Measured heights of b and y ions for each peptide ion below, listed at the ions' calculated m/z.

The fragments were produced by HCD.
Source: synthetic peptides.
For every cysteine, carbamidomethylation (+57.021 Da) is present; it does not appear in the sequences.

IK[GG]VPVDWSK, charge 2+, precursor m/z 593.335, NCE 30
	Peak: 147.113 / 11 (y1)
	Peak: 234.145 / 9 (y2)
	Peak: 356.229 / 17 (b2)
	Peak: 420.224 / 14 (y3)
	Peak: 455.298 / 25 (b3)
	Peak: 535.251 / 9 (y4)
	Peak: 536.793 / 11 (y8++)
	Peak: 634.320 / 3 (y5)
	Peak: 731.372 / 100 (y6)
	Peak: 766.446 / 4 (b6)
	Peak: 830.441 / 73 (y7)
	Peak: 1039.557 / 2 (b8)
	Peak: 1072.579 / 9 (y8)

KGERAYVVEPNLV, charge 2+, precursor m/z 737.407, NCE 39
	Peak: 118.086 / 5 (y1)
	Peak: 186.124 / 5 (b2)
	Peak: 231.170 / 16 (y2)
	Peak: 315.166 / 4 (b3)
	Peak: 345.213 / 3 (y3)
	Peak: 353.188 / 8 (b6++)
	Peak: 402.722 / 22 (b7++)
	Peak: 442.266 / 14 (y4)
	Peak: 452.256 / 17 (b8++)
	Peak: 471.267 / 9 (b4)
	Peak: 516.777 / 14 (b9++)
	Peak: 542.305 / 6 (b5)
	Peak: 565.304 / 9 (b10++)
	Peak: 622.325 / 4 (b11++)
	Peak: 705.368 / 21 (b6)
	Peak: 804.436 / 51 (b7)
	Peak: 903.505 / 43 (b8)
	Peak: 1032.547 / 100 (b9)
	Peak: 1243.643 / 18 (b11)

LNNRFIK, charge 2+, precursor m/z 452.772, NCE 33
	Peak: 147.113 / 74 (y1)
	Peak: 228.134 / 12 (b2)
	Peak: 249.643 / 8 (b4++)
	Peak: 260.197 / 10 (y2)
	Peak: 323.177 / 5 (b5++)
	Peak: 339.208 / 2 (y5++)
	Peak: 396.230 / 33 (y6++)
	Peak: 407.265 / 6 (y3)
	Peak: 498.278 / 51 (b4)
	Peak: 563.366 / 6 (y4)
	Peak: 645.347 / 85 (b5)
	Peak: 677.409 / 48 (y5)
	Peak: 758.431 / 39 (b6)
	Peak: 791.452 / 100 (y6)

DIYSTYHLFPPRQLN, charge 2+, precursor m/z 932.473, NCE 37
	Peak: 133.061 / 5 (y1)
	Peak: 229.118 / 33 (b2)
	Peak: 392.182 / 22 (b3)
	Peak: 479.214 / 3 (b4)
	Peak: 530.305 / 5 (y4)
	Peak: 561.314 / 2 (y9++)
	Peak: 580.261 / 4 (b5)
	Peak: 627.357 / 13 (y5)
	Peak: 724.410 / 100 (y6)
	Peak: 743.325 / 3 (b6)
	Peak: 871.478 / 58 (y7)
	Peak: 880.384 / 21 (b7)
	Peak: 984.562 / 38 (y8)
	Peak: 993.468 / 9 (b8)
	Peak: 1121.621 / 25 (y9)
	Peak: 1140.536 / 3 (b9)
	Peak: 1284.685 / 7 (y10)
	Peak: 1385.732 / 3 (y11)

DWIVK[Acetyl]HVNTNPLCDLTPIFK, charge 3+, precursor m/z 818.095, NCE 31
	Peak: 147.113 / 13 (y1)
	Peak: 294.181 / 38 (y2)
	Peak: 302.114 / 91 (b2)
	Peak: 415.198 / 29 (b3)
	Peak: 497.257 / 5 (y8++)
	Peak: 504.318 / 100 (y4)
	Peak: 514.266 / 8 (b4)
	Peak: 517.775 / 4 (b8++)
	Peak: 568.298 / 10 (b9++)
	Peak: 602.326 / 41 (y10++)
	Peak: 605.366 / 23 (y5)
	Peak: 625.320 / 5 (b10++)
	Peak: 673.846 / 6 (b11++)
	Peak: 684.372 / 8 (b5)
	Peak: 718.450 / 16 (y6)
	Peak: 821.430 / 16 (b6)
	Peak: 833.477 / 30 (y7)
	Peak: 884.956 / 5 (y15++)
	Peak: 920.499 / 25 (b7)
	Peak: 970.009 / 3 (y16++)
	Peak: 993.507 / 89 (y8)
	Peak: 1019.543 / 5 (y17++)
	Peak: 1034.542 / 13 (b8)
	Peak: 1076.085 / 3 (y18++)
	Peak: 1106.591 / 19 (y9)
	Peak: 1135.589 / 9 (b9)
	Peak: 1203.644 / 40 (y10)
	Peak: 1249.632 / 33 (b10)
	Peak: 1317.687 / 3 (y11)
	Peak: 1532.778 / 3 (y13)

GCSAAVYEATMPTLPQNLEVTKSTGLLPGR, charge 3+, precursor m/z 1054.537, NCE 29
	Peak: 175.119 / 3 (y1)
	Peak: 218.059 / 3 (b2)
	Peak: 305.091 / 4 (b3)
	Peak: 329.193 / 25 (y3)
	Peak: 442.277 / 5 (y4)
	Peak: 447.166 / 12 (b5)
	Peak: 546.234 / 11 (b6)
	Peak: 612.383 / 4 (y6)
	Peak: 709.297 / 5 (b7)
	Peak: 713.430 / 3 (y7)
	Peak: 800.462 / 7 (y8)
	Peak: 838.340 / 4 (b8)
	Peak: 855.481 / 48 (y16++)
	Peak: 912.023 / 10 (y17++)
	Peak: 928.557 / 5 (y9)
	Peak: 1010.425 / 5 (b10)
	Peak: 1011.073 / 100 (y19++)
	Peak: 1029.605 / 10 (y10)
	Peak: 1076.593 / 25 (y20++)
	Peak: 1127.117 / 19 (y21++)
	Peak: 1128.674 / 8 (y11)
	Peak: 1141.465 / 2 (b11)
	Peak: 1162.636 / 17 (y22++)
	Peak: 1227.157 / 14 (y23++)
	Peak: 1257.716 / 7 (y12)
	Peak: 1308.689 / 33 (y24++)
	Peak: 1358.223 / 10 (y25++)
	Peak: 1393.741 / 5 (y26++)
	Peak: 1484.843 / 4 (y14)
	Peak: 1709.954 / 35 (y16)

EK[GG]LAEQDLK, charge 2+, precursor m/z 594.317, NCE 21
	Peak: 147.113 / 14 (y1)
	Peak: 260.197 / 45 (y2)
	Peak: 372.188 / 35 (b2)
	Peak: 375.224 / 16 (y3)
	Peak: 485.272 / 22 (b3)
	Peak: 503.282 / 25 (y4)
	Peak: 529.796 / 15 (y8++)
	Peak: 632.325 / 35 (y5)
	Peak: 703.362 / 74 (y6)
	Peak: 816.446 / 100 (y7)
	Peak: 928.437 / 26 (b7)
	Peak: 1041.521 / 15 (b8)

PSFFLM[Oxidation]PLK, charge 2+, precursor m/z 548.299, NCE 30
	Peak: 147.113 / 18 (y1)
	Peak: 185.092 / 63 (b2)
	Peak: 260.197 / 5 (y2)
	Peak: 332.160 / 19 (b3)
	Peak: 357.250 / 59 (y3)
	Peak: 456.257 / 4 (y7++)
	Peak: 479.229 / 11 (b4)
	Peak: 499.773 / 2 (y8++)
	Peak: 504.285 / 18 (y4)
	Peak: 592.313 / 8 (b5)
	Peak: 617.369 / 31 (y5)
	Peak: 739.348 / 17 (b6)
	Peak: 764.438 / 56 (y6)
	Peak: 911.506 / 80 (y7)
	Peak: 949.485 / 3 (b8)
	Peak: 998.538 / 100 (y8)